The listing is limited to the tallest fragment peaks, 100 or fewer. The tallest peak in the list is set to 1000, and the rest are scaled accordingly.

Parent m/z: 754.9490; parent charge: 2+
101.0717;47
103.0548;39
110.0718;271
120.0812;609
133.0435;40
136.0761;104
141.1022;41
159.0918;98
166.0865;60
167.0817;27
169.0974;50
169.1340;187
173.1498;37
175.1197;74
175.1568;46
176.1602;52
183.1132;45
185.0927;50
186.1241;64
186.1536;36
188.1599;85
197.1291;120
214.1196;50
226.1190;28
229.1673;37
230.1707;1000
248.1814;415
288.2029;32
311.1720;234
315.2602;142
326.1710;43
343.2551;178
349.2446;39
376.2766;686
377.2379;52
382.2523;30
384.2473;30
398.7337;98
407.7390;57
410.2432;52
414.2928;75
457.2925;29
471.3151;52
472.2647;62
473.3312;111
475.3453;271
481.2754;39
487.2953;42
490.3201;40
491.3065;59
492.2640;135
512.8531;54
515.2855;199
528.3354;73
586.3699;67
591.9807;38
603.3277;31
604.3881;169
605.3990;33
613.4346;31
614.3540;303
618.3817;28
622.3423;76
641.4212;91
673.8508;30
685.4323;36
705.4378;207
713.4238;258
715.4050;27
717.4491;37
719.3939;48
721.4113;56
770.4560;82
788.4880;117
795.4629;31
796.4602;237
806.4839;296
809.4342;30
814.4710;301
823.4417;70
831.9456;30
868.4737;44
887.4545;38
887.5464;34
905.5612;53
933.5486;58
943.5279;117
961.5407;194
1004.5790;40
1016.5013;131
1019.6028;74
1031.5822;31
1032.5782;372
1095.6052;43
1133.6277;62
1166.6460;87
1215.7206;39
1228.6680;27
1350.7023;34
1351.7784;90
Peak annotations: 376.2766 [y1 +K[+229.1629]] | 491.3065 [y2 +D] | 622.3423 [y3 +M] | 721.4113 [y4 +V] | 868.4737 [y5 +F] | 1095.6052 [y8 +GGL] | 1166.6460 [y9 +A] | 343.2551 [b1 +[+229.1629]-I] | 414.2928 [b2 +A] | 471.3151 [b3 +G] | 528.3354 [b4 +G] | 641.4212 [b5 +L] | 788.4880 [b6 +F] | 887.5464 [b7 +V] | 1133.6277 [b9 +MD] | 315.2602 [a1] | 120.0812 [immonium F] | 230.1707 [cleaved tag]
Candidates, best first: {"[+229.1629]-IAGGLFVMDK[+229.1629]": "very strong"}
Calculated mass: 1507.8838 Da | Error: -0.2 ppm | Backbone bonds with an ion: 9 of 9 | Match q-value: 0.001 | Protein's organism: Homo sapiens | Order not shown by the fragments: none

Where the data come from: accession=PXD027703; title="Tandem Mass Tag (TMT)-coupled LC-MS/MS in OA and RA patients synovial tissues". In terms of species, the sample is from Homo sapiens. Conditions of this sample: run type: fraction series; material: synovial tissue; mixed groups: rheumatoid arthritis pools and osteoarthritis pools; extract: high pH reversed-phase peptide fraction. Digestion enzyme: trypsin. Instrument used: Q Exactive. Fragmentation used: HCD.